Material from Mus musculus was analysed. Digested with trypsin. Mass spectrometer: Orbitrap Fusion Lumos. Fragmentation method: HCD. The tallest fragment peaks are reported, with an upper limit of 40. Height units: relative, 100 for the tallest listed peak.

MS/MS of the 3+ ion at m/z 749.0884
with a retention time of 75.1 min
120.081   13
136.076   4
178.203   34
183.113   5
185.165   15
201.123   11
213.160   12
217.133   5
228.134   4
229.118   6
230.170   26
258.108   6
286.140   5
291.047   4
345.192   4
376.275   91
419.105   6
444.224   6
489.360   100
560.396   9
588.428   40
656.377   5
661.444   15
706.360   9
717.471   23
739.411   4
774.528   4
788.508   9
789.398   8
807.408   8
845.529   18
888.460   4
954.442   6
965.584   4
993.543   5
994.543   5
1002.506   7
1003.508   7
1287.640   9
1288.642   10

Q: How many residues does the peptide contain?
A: Residues: 20.

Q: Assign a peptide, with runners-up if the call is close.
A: VLAGPFATMNLGDLGAEVIK[TMT6plex] (confidence 0.99)

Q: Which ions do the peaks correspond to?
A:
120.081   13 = Imm-F
136.076   4 = unknown
178.203   34 = unknown
183.113   5 = unknown
185.165   15 = a2
201.123   11 = DL-CO internal
213.160   12 = b2
217.133   5 = unknown
228.134   4 = NL internal
229.118   6 = DL internal
230.170   26 = whole tag
258.108   6 = GAE internal
286.140   5 = LGD internal
291.047   4 = unknown
345.192   4 = unknown
376.275   91 = y1
419.105   6 = unknown
444.224   6 = unknown
489.360   100 = y2
560.396   9 = unknown
588.428   40 = y3
656.377   5 = b7
661.444   15 = unknown
706.360   9 = unknown
717.471   23 = y4
739.411   4 = b8-H2O
774.528   4 = unknown
788.508   9 = y5
789.398   8 = unknown
807.408   8 = unknown
845.529   18 = y6
888.460   4 = b9
954.442   6 = unknown
965.584   4 = unknown
993.543   5 = unknown
994.543   5 = unknown
1002.506   7 = b10
1003.508   7 = b10 M+1
1287.640   9 = b13
1288.642   10 = b13 M+1

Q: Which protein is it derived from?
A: Succinyl-CoA:glutarate CoA-transferase (Sugct, Q7TNE1), residues 50 to 69.

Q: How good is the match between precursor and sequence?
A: Using the theoretical m/z of 749.0870, one obtains an error of +1.9 ppm.

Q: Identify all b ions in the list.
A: b2, b7, b9, b10 and b13.